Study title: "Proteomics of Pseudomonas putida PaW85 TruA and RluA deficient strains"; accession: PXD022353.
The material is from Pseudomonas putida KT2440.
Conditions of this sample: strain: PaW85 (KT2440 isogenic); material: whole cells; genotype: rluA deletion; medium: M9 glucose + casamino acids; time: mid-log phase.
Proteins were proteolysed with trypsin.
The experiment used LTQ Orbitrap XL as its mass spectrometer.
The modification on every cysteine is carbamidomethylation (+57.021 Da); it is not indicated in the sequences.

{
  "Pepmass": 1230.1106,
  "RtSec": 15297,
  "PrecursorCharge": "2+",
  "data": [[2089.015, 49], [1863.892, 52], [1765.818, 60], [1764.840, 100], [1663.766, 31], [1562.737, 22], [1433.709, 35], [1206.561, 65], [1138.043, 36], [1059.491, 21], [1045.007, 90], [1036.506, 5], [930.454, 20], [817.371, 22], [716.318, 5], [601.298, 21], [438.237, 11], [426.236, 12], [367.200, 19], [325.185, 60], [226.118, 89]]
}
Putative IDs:
#1 ALWPQVTTENLFELTDYAGYK [0.99]
Modified residues: none
Molecular formula: C115H167N25O35
Monoisotopic mass: 2458.2056 Da
Matched intensity: 93%
Protein: Enoyl-[acyl-carrier-protein] reductase [NADH] (fabV, Q88E33)
Taxon: Pseudomonas putida
Neutral mass: 2458.207 Da
Order not shown by the fragments: A1-L2, P4-Q5, N10-L11, G19-K21
What each peak is: y3 at 367.200, y4 at 438.237, y5 at 601.298, y6 at 716.318, y7 at 817.371, y8 at 930.454, y9 at 1059.491, y10 at 1206.561, y12 at 1433.709, y13 at 1562.737, y14 at 1663.766, y15 at 1764.840, y16 at 1863.892, y18 at 2089.015, y18(2+) at 1045.007, y19(2+) at 1138.043, y18-NH3(2+) at 1036.506, internal-PQ at 226.118, internal-PQV at 325.185, internal-PQVT at 426.236